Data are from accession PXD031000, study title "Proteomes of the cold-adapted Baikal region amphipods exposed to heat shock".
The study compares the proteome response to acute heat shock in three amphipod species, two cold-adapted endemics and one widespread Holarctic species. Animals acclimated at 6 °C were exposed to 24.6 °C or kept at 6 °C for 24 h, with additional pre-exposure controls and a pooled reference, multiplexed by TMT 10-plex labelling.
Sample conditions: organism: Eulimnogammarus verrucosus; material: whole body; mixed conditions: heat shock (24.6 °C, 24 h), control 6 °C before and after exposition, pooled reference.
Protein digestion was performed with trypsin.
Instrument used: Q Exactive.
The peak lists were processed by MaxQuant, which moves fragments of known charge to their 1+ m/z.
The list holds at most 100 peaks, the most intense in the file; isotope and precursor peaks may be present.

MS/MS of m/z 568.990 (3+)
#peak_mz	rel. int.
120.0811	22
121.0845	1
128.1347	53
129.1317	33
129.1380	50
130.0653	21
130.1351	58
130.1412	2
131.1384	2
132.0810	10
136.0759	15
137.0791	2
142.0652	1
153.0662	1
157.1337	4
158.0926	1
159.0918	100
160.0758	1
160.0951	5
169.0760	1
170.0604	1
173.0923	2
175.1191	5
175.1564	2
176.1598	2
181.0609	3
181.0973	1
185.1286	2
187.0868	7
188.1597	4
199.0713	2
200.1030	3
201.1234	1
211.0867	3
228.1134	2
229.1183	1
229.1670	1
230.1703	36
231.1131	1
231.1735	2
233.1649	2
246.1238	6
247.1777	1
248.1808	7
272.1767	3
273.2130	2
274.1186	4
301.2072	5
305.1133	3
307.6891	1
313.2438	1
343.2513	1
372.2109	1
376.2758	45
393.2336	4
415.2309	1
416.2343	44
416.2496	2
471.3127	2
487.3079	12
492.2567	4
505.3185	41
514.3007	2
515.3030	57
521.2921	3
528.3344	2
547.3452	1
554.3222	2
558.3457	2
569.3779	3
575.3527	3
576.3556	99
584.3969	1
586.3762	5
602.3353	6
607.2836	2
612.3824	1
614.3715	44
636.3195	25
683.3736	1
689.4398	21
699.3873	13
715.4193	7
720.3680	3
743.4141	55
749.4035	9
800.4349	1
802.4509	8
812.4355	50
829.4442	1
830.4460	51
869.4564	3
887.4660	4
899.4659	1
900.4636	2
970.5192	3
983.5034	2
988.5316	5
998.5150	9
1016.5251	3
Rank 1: (tmt)-ADVVESWIAEK(tmt)
Chance of being right: 0.99
Modified residues: a TMT 6/10/11-plex tag on the N-terminus and a TMT 6/10/11-plex tag on K11 | Bonds covered: 10 of 10
Peak assignments: 128.13 (reporter) | 129.13 (reporter) | 129.14 (reporter) | 130.14 (reporter) | 130.14 (reporter) | 131.14 (reporter) | 157.13 (internal IA-CO) | 159.09 (imm(W)) | 160.10 (imm(W) 13C) | 185.13 (internal IA) | 201.12 (internal VE-CO) | 229.12 (internal VE) | 230.17 (whole tag) | 231.17 (whole tag 13C) | 246.12 (internal SW-CO) | 273.21 (a1) | 274.12 (internal SW) | 301.21 (b1) | 376.28 (y1) | 416.23 (b2) | 487.31 (a3) | 505.32 (y2) | 515.30 (b3) | 558.35 (y3-H2O) | 576.36 (y3) | 586.38 (a4) | 614.37 (b4) | 689.44 (y4) | 715.42 (a5) | 743.41 (b5) | 802.45 (a6) | 812.44 (b6-H2O) | 830.45 (b6) | 988.53 (a7) | 998.52 (b7-H2O) | 1016.53 (b7)